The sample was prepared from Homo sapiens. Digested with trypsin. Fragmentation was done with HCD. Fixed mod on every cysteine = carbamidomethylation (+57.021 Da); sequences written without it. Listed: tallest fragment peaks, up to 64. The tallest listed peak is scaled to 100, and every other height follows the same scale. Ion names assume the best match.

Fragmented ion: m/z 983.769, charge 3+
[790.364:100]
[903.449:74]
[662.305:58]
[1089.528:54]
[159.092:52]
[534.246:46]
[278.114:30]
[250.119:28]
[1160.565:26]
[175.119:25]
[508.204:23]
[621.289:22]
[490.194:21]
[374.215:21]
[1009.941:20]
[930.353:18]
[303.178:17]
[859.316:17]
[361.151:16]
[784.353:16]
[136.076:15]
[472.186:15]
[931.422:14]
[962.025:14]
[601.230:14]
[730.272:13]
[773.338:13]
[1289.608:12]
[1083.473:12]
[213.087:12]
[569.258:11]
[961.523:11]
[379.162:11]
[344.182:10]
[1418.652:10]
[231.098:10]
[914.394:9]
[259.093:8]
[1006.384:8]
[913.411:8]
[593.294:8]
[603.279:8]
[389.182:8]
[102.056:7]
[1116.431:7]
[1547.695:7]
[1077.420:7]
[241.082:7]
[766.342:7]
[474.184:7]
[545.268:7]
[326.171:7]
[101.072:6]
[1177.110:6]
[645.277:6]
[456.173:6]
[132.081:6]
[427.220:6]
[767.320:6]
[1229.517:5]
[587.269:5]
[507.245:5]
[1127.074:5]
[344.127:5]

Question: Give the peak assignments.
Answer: y1 +R = 175.119 | y2 +Q = 303.178 | y3 +A = 374.215 | y4 +C = 534.246 | y5 +Q = 662.305 | y6 +Q = 790.364 | y7 +L = 903.449 | y8 +W = 1089.528 | y8 2+ = 545.268 | y9 +A = 1160.565 | y10 +E = 1289.608 | y11 +E = 1418.652 | y12 +E = 1547.695 | y16 2+ = 1009.941 | y17 2+ +F = 1083.473 | b2 +NY = 278.114 | b3 +T = 379.162 | b4 +E = 508.204 | b5 +I = 621.289 | b6 +Y = 784.353 | b7 +F = 931.422 | y5-NH3 = 645.277 | y6-NH3 = 773.338 | b3-H2O = 361.151 | b4-H2O = 490.194 | b5-H2O = 603.279 | b6-H2O = 766.342 | b6-NH3 = 767.320 | b7-H2O = 913.411 | b7-NH3 = 914.394 | a2 = 250.119 | a5 = 593.294 | internal PD = 213.087 | internal TE = 231.098 | internal EE-H2O = 241.082 | internal EE = 259.093 | internal TEI-H2O = 326.171 | internal PDM = 344.127 | internal TEI = 344.182 | internal PDMQ = 472.186 | internal YTEI = 507.245 | internal PDMQE = 601.230 | internal PDMQEE = 730.272 | immonium Q = 101.072 | immonium E = 102.056 | immonium Y = 136.076 | immonium W = 159.092

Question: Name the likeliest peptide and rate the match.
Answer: NYTEIYFPDMQEEEAWLQQCAQR, probability 99%

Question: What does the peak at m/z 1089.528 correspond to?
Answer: Peak at m/z 1089.528, assigned y8: the last 8 residues (WLQQCAQR), charge 1+.